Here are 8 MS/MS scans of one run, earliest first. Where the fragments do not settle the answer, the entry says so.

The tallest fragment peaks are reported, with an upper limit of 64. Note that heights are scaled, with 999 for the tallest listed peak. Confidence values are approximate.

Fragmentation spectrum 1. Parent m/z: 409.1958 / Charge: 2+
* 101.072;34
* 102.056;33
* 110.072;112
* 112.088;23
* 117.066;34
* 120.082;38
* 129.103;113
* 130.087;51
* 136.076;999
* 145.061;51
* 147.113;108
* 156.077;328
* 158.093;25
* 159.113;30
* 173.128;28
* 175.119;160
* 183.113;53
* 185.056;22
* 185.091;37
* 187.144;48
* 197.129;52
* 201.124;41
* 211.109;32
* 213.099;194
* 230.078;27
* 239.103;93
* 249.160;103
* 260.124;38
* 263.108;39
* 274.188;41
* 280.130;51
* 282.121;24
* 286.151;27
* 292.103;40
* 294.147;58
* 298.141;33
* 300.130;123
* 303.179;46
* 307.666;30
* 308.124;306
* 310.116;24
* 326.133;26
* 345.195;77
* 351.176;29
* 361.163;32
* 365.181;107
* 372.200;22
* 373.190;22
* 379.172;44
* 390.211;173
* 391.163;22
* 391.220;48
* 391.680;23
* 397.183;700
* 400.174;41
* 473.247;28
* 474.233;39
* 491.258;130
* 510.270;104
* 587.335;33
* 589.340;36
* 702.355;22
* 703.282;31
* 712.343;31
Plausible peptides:
- SGYIPSGH - 0.99
PTMs: none
Elemental formula: C36H52N10O12
Explained intensity: 56%
Backbone bonds with an ion: 6 of 7
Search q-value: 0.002
Annotation:
* 101.072;34 (?)
* 102.056;33 (?)
* 110.072;112 (H immonium)
* 112.088;23 (?)
* 117.066;34 (a2)
* 120.082;38 (?)
* 129.103;113 (?)
* 130.087;51 (?)
* 136.076;999 (Y immonium)
* 145.061;51 (b2)
* 147.113;108 (?)
* 156.077;328 (y1)
* 158.093;25 (?)
* 159.113;30 (?)
* 173.128;28 (?)
* 175.119;160 (?)
* 183.113;53 (?)
* 185.056;22 (?)
* 185.091;37 (internal PS)
* 187.144;48 (?)
* 197.129;52 (?)
* 201.124;41 (?)
* 211.109;32 (?)
* 213.099;194 (y2)
* 230.078;27 (?)
* 239.103;93 (?)
* 249.160;103 (?)
* 260.124;38 (?)
* 263.108;39 (?)
* 274.188;41 (?)
* 280.130;51 (a3)
* 282.121;24 (y3-H2O)
* 286.151;27 (?)
* 292.103;40 (?)
* 294.147;58 (?)
* 298.141;33 (?)
* 300.130;123 (y3)
* 303.179;46 (?)
* 307.666;30 (?)
* 308.124;306 (b3)
* 310.116;24 (?)
* 326.133;26 (?)
* 345.195;77 (?)
* 351.176;29 (?)
* 361.163;32 (?)
* 365.181;107 (?)
* 372.200;22 (?)
* 373.190;22 (?)
* 379.172;44 (y4-H2O)
* 390.211;173 (?)
* 391.163;22 (?)
* 391.220;48 (?)
* 391.680;23 (?)
* 397.183;700 (y4)
* 400.174;41 (?)
* 473.247;28 (?)
* 474.233;39 (?)
* 491.258;130 (?)
* 510.270;104 (y5)
* 587.335;33 (?)
* 589.340;36 (?)
* 702.355;22 (?)
* 703.282;31 (?)
* 712.343;31 (y7-H2O)

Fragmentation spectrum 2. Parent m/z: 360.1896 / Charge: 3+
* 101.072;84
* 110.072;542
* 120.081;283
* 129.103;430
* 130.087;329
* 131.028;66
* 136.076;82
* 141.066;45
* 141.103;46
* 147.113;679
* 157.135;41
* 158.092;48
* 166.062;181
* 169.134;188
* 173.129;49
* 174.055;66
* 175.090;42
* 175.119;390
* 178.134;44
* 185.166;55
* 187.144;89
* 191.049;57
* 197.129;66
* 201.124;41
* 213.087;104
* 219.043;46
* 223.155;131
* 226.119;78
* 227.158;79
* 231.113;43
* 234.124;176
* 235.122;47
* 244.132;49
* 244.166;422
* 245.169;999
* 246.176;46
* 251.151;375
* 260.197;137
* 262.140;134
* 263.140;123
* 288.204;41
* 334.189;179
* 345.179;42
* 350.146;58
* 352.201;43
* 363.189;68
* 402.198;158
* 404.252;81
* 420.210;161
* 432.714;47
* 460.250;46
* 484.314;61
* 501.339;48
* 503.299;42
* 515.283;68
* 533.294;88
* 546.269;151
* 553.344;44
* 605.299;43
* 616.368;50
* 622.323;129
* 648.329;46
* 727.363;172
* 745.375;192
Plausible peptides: none found

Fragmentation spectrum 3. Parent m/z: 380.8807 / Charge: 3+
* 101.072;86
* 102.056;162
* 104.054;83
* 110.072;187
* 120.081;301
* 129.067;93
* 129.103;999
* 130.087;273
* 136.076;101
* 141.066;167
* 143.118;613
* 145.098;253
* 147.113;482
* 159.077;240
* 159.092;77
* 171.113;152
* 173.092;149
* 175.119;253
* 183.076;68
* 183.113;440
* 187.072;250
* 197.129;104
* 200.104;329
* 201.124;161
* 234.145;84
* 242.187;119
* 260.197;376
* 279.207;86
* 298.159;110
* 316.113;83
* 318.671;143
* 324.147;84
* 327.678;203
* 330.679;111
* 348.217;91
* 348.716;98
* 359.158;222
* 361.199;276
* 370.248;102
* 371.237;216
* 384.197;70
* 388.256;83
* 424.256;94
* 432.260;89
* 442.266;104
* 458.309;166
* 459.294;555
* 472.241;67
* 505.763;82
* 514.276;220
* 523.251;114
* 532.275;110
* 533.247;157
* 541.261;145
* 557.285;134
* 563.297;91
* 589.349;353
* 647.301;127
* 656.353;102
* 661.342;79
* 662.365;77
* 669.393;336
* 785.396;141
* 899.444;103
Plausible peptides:
- LKDDE(-h2o)VAQLK - 0.70
- LKD(-h2o)DEVAQLK - 0.10
- LKDD(-h2o)EVAQLK - 0.10
Annotation under the best match:
* 101.072;86 (Q immonium)
* 102.056;162 (?)
* 104.054;83 (?)
* 110.072;187 (?)
* 120.081;301 (?)
* 129.067;93 (?)
* 129.103;999 (y1-H2O)
* 130.087;273 (y1-NH3)
* 136.076;101 (?)
* 141.066;167 (?)
* 143.118;613 (?)
* 145.098;253 (?)
* 147.113;482 (y1)
* 159.077;240 (?)
* 159.092;77 (?)
* 171.113;152 (?)
* 173.092;149 (?)
* 175.119;253 (?)
* 183.076;68 (?)
* 183.113;440 (?)
* 187.072;250 (?)
* 197.129;104 (?)
* 200.104;329 (?)
* 201.124;161 (?)
* 234.145;84 (?)
* 242.187;119 (b2)
* 260.197;376 (y2)
* 279.207;86 (?)
* 298.159;110 (?)
* 316.113;83 (?)
* 318.671;143 (?)
* 324.147;84 (?)
* 327.678;203 (?)
* 330.679;111 (?)
* 348.217;91 (?)
* 348.716;98 (?)
* 359.158;222 (internal KDD)
* 361.199;276 (?)
* 370.248;102 (y3-H2O)
* 371.237;216 (?)
* 384.197;70 (y7-NH3^2+)
* 388.256;83 (y3)
* 424.256;94 (?)
* 432.260;89 (?)
* 442.266;104 (y4-NH3)
* 458.309;166 (?)
* 459.294;555 (y4)
* 472.241;67 (b4)
* 505.763;82 (y9-NH3^2+)
* 514.276;220 (y9^2+)
* 523.251;114 (?)
* 532.275;110 (?)
* 533.247;157 (?)
* 541.261;145 (?)
* 557.285;134 (?)
* 563.297;91 (?)
* 589.349;353 (?)
* 647.301;127 (?)
* 656.353;102 (?)
* 661.342;79 (?)
* 662.365;77 (?)
* 669.393;336 (y6)
* 785.396;141 (?)
* 899.444;103 (y8)

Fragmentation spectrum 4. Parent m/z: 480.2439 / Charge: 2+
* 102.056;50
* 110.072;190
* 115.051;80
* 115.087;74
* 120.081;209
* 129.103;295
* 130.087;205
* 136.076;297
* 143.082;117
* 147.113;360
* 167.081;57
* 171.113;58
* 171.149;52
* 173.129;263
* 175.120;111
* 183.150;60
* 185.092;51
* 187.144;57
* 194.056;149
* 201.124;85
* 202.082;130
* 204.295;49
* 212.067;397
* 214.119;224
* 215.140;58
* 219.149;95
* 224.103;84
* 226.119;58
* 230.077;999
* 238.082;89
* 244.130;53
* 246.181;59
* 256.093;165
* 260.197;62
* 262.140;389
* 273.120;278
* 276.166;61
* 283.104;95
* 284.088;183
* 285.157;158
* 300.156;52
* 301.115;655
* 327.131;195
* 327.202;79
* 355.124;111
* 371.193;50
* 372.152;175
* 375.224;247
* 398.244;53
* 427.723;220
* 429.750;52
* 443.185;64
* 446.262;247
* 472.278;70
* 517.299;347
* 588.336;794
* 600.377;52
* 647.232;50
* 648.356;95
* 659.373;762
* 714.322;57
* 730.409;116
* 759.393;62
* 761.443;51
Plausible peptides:
- (fo)-SNAAAAALDK - 0.85
- S(fo)NAAAAALDK - 0.05
PTMs: formylation on the N-terminus
Elemental formula: C39H66N12O16
Explained intensity: 69%
Backbone bonds with an ion: 8 of 9
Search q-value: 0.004
Annotation under the best match:
* 102.056;50 (?)
* 110.072;190 (?)
* 115.051;80 (?)
* 115.087;74 (internal AA-CO)
* 120.081;209 (?)
* 129.103;295 (y1-H2O)
* 130.087;205 (y1-NH3)
* 136.076;297 (?)
* 143.082;117 (internal AA)
* 147.113;360 (y1)
* 167.081;57 (?)
* 171.113;58 (?)
* 171.149;52 (?)
* 173.129;263 (?)
* 175.120;111 (?)
* 183.150;60 (?)
* 185.092;51 (?)
* 187.144;57 (?)
* 194.056;149 (?)
* 201.124;85 (?)
* 202.082;130 (a2)
* 204.295;49 (?)
* 212.067;397 (b2-H2O)
* 214.119;224 (internal AAA)
* 215.140;58 (?)
* 219.149;95 (?)
* 224.103;84 (?)
* 226.119;58 (?)
* 230.077;999 (b2)
* 238.082;89 (?)
* 244.130;53 (y2-H2O)
* 246.181;59 (?)
* 256.093;165 (?)
* 260.197;62 (?)
* 262.140;389 (y2)
* 273.120;278 (a3)
* 276.166;61 (?)
* 283.104;95 (b3-H2O)
* 284.088;183 (b3-NH3)
* 285.157;158 (internal AAAA)
* 300.156;52 (internal ALD)
* 301.115;655 (b3)
* 327.131;195 (?)
* 327.202;79 (internal AAAL)
* 355.124;111 (b4-NH3)
* 371.193;50 (internal AALD)
* 372.152;175 (b4)
* 375.224;247 (y3)
* 398.244;53 (?)
* 427.723;220 (?)
* 429.750;52 (?)
* 443.185;64 (b5)
* 446.262;247 (y4)
* 472.278;70 (?)
* 517.299;347 (y5)
* 588.336;794 (y6)
* 600.377;52 (?)
* 647.232;50 (?)
* 648.356;95 (?)
* 659.373;762 (y7)
* 714.322;57 (?)
* 730.409;116 (y8)
* 759.393;62 (?)
* 761.443;51 (?)

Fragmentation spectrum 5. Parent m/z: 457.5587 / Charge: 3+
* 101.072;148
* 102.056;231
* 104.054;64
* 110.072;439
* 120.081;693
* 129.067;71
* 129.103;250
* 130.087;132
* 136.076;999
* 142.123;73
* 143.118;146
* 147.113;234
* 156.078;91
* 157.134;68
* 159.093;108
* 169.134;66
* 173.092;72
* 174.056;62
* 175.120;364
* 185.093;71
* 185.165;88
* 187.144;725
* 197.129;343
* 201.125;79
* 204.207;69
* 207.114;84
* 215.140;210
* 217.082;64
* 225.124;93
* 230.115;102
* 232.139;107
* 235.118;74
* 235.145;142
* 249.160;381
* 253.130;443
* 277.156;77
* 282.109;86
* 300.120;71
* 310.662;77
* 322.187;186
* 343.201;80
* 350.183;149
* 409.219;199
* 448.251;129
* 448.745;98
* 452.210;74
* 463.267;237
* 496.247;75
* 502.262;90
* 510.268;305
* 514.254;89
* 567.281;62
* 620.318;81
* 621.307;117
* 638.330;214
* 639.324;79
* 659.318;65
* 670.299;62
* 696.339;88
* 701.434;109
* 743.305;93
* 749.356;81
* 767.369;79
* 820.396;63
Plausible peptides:
- TIDTTAEQTSFR as its M+1 isotope - 0.99
PTMs: none
Elemental formula: C57H92N16O23
Explained intensity: 39%
Backbone bonds with an ion: 7 of 11
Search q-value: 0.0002
Annotation:
* 101.072;148 (Q immonium)
* 102.056;231 (E immonium)
* 104.054;64 (?)
* 110.072;439 (?)
* 120.081;693 (F immonium)
* 129.067;71 (?)
* 129.103;250 (?)
* 130.087;132 (?)
* 136.076;999 (?)
* 142.123;73 (?)
* 143.118;146 (?)
* 147.113;234 (?)
* 156.078;91 (?)
* 157.134;68 (?)
* 159.093;108 (?)
* 169.134;66 (?)
* 173.092;72 (?)
* 174.056;62 (?)
* 175.120;364 (y1)
* 185.093;71 (?)
* 185.165;88 (?)
* 187.144;725 (a2)
* 197.129;343 (b2-H2O)
* 201.125;79 (?)
* 204.207;69 (?)
* 207.114;84 (?)
* 215.140;210 (b2)
* 217.082;64 (?)
* 225.124;93 (?)
* 230.115;102 (?)
* 232.139;107 (?)
* 235.118;74 (?)
* 235.145;142 (?)
* 249.160;381 (?)
* 253.130;443 (?)
* 277.156;77 (?)
* 282.109;86 (?)
* 300.120;71 (?)
* 310.662;77 (y5-H2O^2+)
* 322.187;186 (y2)
* 343.201;80 (?)
* 350.183;149 (?)
* 409.219;199 (y3)
* 448.251;129 (?)
* 448.745;98 (?)
* 452.210;74 (?)
* 463.267;237 (?)
* 496.247;75 (?)
* 502.262;90 (?)
* 510.268;305 (y4)
* 514.254;89 (b5-H2O)
* 567.281;62 (?)
* 620.318;81 (y5-H2O)
* 621.307;117 (?)
* 638.330;214 (y5)
* 639.324;79 (?)
* 659.318;65 (?)
* 670.299;62 (?)
* 696.339;88 (?)
* 701.434;109 (?)
* 743.305;93 (?)
* 749.356;81 (y6-H2O)
* 767.369;79 (y6)
* 820.396;63 (y7-H2O)

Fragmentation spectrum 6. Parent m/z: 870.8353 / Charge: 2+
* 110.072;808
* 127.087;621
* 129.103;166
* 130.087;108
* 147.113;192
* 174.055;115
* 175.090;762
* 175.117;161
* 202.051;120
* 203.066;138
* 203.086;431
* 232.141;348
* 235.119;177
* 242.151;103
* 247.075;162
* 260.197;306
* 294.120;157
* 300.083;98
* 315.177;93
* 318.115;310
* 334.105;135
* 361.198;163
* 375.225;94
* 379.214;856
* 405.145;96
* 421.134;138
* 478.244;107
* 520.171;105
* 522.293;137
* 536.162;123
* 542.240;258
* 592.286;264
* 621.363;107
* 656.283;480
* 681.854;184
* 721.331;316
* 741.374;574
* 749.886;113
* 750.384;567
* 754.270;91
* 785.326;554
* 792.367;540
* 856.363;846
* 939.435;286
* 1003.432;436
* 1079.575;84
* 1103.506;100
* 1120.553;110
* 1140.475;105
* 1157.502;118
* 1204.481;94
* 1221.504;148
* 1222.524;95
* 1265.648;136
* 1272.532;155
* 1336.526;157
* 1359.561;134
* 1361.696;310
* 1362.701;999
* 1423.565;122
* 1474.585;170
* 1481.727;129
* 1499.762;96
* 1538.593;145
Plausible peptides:
- AMDSDW(diox)FAENYM(ox)GR - 0.90
PTMs: dioxidation on W6 and oxidation on M12
Elemental formula: C73H101N19O27S2
Explained intensity: 49%
Backbone bonds with an ion: 11 of 13
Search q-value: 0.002
Annotation:
* 110.072;808 (?)
* 127.087;621 (?)
* 129.103;166 (?)
* 130.087;108 (?)
* 147.113;192 (?)
* 174.055;115 (?)
* 175.090;762 (a2)
* 175.117;161 (y1)
* 202.051;120 (?)
* 203.066;138 (?)
* 203.086;431 (b2)
* 232.141;348 (y2)
* 235.119;177 (?)
* 242.151;103 (?)
* 247.075;162 (?)
* 260.197;306 (?)
* 294.120;157 (?)
* 300.083;98 (?)
* 315.177;93 (y3-CH4SO)
* 318.115;310 (b3)
* 334.105;135 (internal MDS)
* 361.198;163 (?)
* 375.225;94 (?)
* 379.214;856 (?)
* 405.145;96 (b4)
* 421.134;138 (internal SDW(diox))
* 478.244;107 (y4-CH4SO)
* 520.171;105 (b5)
* 522.293;137 (?)
* 536.162;123 (internal DSDW(diox))
* 542.240;258 (y4)
* 592.286;264 (y5-CH4SO)
* 621.363;107 (?)
* 656.283;480 (y5)
* 681.854;184 (?)
* 721.331;316 (y6-CH4SO)
* 741.374;574 (?)
* 749.886;113 (?)
* 750.384;567 (?)
* 754.270;91 (?)
* 785.326;554 (y6)
* 792.367;540 (y7-CH4SO)
* 856.363;846 (y7)
* 939.435;286 (y8-CH4SO)
* 1003.432;436 (y8)
* 1079.575;84 (?)
* 1103.506;100 (?)
* 1120.553;110 (?)
* 1140.475;105 (?)
* 1157.502;118 (y9-CH4SO)
* 1204.481;94 (y9-NH3)
* 1221.504;148 (y9)
* 1222.524;95 (?)
* 1265.648;136 (?)
* 1272.532;155 (y10-CH4SO)
* 1336.526;157 (y10)
* 1359.561;134 (y11-CH4SO)
* 1361.696;310 (?)
* 1362.701;999 (?)
* 1423.565;122 (y11)
* 1474.585;170 (y12-CH4SO)
* 1481.727;129 (?)
* 1499.762;96 (?)
* 1538.593;145 (y12)

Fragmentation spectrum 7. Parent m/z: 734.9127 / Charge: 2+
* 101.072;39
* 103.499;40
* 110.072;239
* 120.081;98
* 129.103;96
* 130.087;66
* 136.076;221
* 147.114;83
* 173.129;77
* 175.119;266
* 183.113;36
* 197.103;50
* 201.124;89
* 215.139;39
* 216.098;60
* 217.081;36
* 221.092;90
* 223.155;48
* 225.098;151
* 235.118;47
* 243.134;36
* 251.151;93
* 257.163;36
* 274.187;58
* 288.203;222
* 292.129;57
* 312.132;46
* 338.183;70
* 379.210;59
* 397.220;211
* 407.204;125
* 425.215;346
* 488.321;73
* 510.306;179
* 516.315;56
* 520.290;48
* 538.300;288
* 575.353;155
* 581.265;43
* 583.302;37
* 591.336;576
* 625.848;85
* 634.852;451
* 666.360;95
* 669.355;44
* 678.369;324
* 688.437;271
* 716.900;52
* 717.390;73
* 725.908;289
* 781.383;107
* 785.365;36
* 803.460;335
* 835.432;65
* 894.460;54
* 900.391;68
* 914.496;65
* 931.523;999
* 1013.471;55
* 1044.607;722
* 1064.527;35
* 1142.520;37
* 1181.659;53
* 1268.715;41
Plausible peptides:
- LSSHLQDLSTIVR - 0.99
PTMs: none
Elemental formula: C63H109N19O21
Explained intensity: 81%
Backbone bonds with an ion: 11 of 12
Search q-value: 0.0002
Annotation:
* 101.072;39 (Q immonium)
* 103.499;40 (?)
* 110.072;239 (H immonium)
* 120.081;98 (?)
* 129.103;96 (?)
* 130.087;66 (?)
* 136.076;221 (?)
* 147.114;83 (?)
* 173.129;77 (a2)
* 175.119;266 (y1)
* 183.113;36 (b2-H2O)
* 197.103;50 (internal SH-CO)
* 201.124;89 (b2)
* 215.139;39 (internal TI)
* 216.098;60 (?)
* 217.081;36 (?)
* 221.092;90 (?)
* 223.155;48 (internal HL-CO)
* 225.098;151 (internal SH)
* 235.118;47 (?)
* 243.134;36 (?)
* 251.151;93 (internal HL)
* 257.163;36 (y2-NH3)
* 274.187;58 (y2)
* 288.203;222 (?)
* 292.129;57 (?)
* 312.132;46 (internal SSH)
* 338.183;70 (internal SHL)
* 379.210;59 (internal HLQ)
* 397.220;211 (a4)
* 407.204;125 (b4-H2O)
* 425.215;346 (b4)
* 488.321;73 (y4)
* 510.306;179 (a5)
* 516.315;56 (?)
* 520.290;48 (b5-H2O)
* 538.300;288 (b5)
* 575.353;155 (y5)
* 581.265;43 (?)
* 583.302;37 (?)
* 591.336;576 (y10^2+)
* 625.848;85 (y11-H2O^2+)
* 634.852;451 (y11^2+)
* 666.360;95 (b6)
* 669.355;44 (y12-H2O^2+)
* 678.369;324 (y12^2+)
* 688.437;271 (y6)
* 716.900;52 (?)
* 717.390;73 (?)
* 725.908;289 (precursor-H2O^2+)
* 781.383;107 (b7)
* 785.365;36 (?)
* 803.460;335 (y7)
* 835.432;65 (?)
* 894.460;54 (b8)
* 900.391;68 (?)
* 914.496;65 (y8-NH3)
* 931.523;999 (y8)
* 1013.471;55 (?)
* 1044.607;722 (y9)
* 1064.527;35 (b10-H2O)
* 1142.520;37 (?)
* 1181.659;53 (y10)
* 1268.715;41 (?)

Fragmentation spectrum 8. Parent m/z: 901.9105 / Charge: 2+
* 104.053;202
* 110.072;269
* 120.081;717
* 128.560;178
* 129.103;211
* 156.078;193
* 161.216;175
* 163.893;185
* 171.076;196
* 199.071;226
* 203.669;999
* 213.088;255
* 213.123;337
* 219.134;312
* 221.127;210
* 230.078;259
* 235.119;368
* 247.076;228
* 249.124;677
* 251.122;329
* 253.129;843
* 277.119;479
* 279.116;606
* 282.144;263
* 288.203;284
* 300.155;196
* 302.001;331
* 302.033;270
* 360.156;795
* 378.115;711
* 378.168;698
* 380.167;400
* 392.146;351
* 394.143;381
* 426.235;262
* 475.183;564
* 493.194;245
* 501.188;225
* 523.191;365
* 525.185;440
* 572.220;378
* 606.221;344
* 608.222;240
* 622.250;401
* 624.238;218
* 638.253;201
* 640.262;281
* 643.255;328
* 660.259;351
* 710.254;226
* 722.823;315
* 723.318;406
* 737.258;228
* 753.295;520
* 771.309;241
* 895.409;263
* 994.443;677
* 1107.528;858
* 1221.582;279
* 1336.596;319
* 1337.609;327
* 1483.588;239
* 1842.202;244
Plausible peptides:
- (fo)-AISEELDHALNDM(ox)TSI - 0.30
Annotation:
* 104.053;202 (M immonium)
* 110.072;269 (H immonium)
* 120.081;717 (?)
* 128.560;178 (?)
* 129.103;211 (?)
* 156.078;193 (?)
* 161.216;175 (?)
* 163.893;185 (?)
* 171.076;196 (?)
* 199.071;226 (?)
* 203.669;999 (?)
* 213.088;255 (?)
* 213.123;337 (b2)
* 219.134;312 (y2)
* 221.127;210 (?)
* 230.078;259 (?)
* 235.119;368 (?)
* 247.076;228 (?)
* 249.124;677 (?)
* 251.122;329 (?)
* 253.129;843 (?)
* 277.119;479 (?)
* 279.116;606 (?)
* 282.144;263 (b3-H2O)
* 288.203;284 (?)
* 300.155;196 (b3)
* 302.001;331 (?)
* 302.033;270 (?)
* 360.156;795 (?)
* 378.115;711 (?)
* 378.168;698 (?)
* 380.167;400 (?)
* 392.146;351 (?)
* 394.143;381 (?)
* 426.235;262 (?)
* 475.183;564 (?)
* 493.194;245 (?)
* 501.188;225 (?)
* 523.191;365 (?)
* 525.185;440 (?)
* 572.220;378 (?)
* 606.221;344 (?)
* 608.222;240 (?)
* 622.250;401 (?)
* 624.238;218 (?)
* 638.253;201 (?)
* 640.262;281 (?)
* 643.255;328 (?)
* 660.259;351 (?)
* 710.254;226 (?)
* 722.823;315 (?)
* 723.318;406 (?)
* 737.258;228 (?)
* 753.295;520 (?)
* 771.309;241 (?)
* 895.409;263 (?)
* 994.443;677 (b9)
* 1107.528;858 (b10)
* 1221.582;279 (b11)
* 1336.596;319 (b12)
* 1337.609;327 (b12 iso1)
* 1483.588;239 (?)
* 1842.202;244 (?)

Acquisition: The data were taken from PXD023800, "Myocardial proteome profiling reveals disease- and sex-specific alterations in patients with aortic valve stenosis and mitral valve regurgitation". Biological source: Homo sapiens. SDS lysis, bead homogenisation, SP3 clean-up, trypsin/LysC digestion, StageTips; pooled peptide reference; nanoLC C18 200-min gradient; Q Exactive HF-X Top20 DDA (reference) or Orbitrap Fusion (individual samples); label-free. Recorded for this sample: run type: pooled QC; method: Q Exactive HF-X, label-free data-dependent acquisition, unfractionated. Digested with trypsin. The fragmentation method was HCD.